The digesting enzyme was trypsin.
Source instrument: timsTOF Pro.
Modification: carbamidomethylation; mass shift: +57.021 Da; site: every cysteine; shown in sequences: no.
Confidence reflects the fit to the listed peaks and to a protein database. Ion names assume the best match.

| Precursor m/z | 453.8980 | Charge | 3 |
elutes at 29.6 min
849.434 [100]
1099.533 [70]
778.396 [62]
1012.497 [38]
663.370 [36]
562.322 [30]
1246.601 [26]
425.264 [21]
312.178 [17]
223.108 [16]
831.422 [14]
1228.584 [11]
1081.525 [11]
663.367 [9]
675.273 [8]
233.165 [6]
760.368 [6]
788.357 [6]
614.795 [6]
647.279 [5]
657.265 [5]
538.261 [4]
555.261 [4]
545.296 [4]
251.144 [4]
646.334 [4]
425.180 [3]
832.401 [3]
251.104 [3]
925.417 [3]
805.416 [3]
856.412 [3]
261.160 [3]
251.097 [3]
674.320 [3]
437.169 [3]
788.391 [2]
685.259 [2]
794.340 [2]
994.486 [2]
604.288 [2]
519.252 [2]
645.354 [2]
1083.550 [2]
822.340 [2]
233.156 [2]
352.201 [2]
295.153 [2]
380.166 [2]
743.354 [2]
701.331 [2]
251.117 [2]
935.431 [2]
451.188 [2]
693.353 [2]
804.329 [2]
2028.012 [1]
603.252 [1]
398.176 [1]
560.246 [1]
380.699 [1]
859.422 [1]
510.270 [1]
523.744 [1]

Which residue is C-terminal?
Arginine, R.

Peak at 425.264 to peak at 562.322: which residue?
Gap of 137.058 observed, consistent with residue mass 137.059 for histidine (H).

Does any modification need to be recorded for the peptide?
No modification to report.

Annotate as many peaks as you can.
312.178 y2, 425.264 y3, 562.322 y4, 663.370 y5, 778.396 y6, 849.434 y7, 1012.497 y8, 1099.533 y9, 1246.601 y10, 261.160 b2, 935.431 b8, 295.153 y2-NH3, 545.296 y4-NH3, 645.354 y5-H2O, 380.699 y6-H2O++, 831.422 y7-H2O, 832.401 y7-NH3, 994.486 y8-H2O, 1081.525 y9-H2O, 1228.584 y10-H2O, 614.795 y10-H2O++, 233.165 a2, 223.108 int SY-CO, 251.104 int SY, 352.201 int THL, 425.180 int ADTH, 437.169 int SYAD

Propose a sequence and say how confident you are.
LFSYADTHLHR [very high, 99%]

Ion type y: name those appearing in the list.
y2, y3, y4, y5, y6, y7, y8, y9 and y10.

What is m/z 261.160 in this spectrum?
m/z 261.160: b2, the first 2 residues (LF), charge 1+.

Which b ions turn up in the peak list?
b2 and b8.